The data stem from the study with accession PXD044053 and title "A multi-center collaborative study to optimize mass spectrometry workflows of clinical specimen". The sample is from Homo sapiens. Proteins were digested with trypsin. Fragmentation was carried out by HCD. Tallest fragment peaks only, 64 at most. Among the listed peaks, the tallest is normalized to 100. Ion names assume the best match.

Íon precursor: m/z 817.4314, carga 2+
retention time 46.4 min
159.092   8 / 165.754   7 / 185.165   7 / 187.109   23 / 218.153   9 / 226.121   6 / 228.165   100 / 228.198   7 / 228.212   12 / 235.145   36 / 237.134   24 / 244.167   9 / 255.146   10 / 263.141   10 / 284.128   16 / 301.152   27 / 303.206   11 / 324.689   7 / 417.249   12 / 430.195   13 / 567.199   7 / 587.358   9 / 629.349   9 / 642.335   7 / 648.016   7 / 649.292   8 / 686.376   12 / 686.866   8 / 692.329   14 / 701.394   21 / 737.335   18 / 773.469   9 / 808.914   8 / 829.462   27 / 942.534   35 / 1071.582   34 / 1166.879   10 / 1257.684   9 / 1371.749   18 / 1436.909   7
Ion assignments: y3 +GVK = 303.21; y4 +N = 417.25; y6 +AV = 587.36; y7 +N = 701.39; y8 +Q = 829.46; y9 +I = 942.53; y10 +E = 1071.58; y11 +K[Carboxymethyl] = 1257.68; y11++ = 629.35; y12 +N = 1371.75; y12++ = 686.38; b2 +YV = 263.14; b5 +NK[Carboxymethyl]E = 692.33; a2 = 235.15; prec-NH3++ = 808.91; NK[Carboxymethyl] internal = 301.15; NK[Carboxymethyl]E internal = 430.20
Peptide matches:
  YVNK[Carboxymethyl]EIQNAVNGVK | 75%
Neutral mass: 1632.848 Da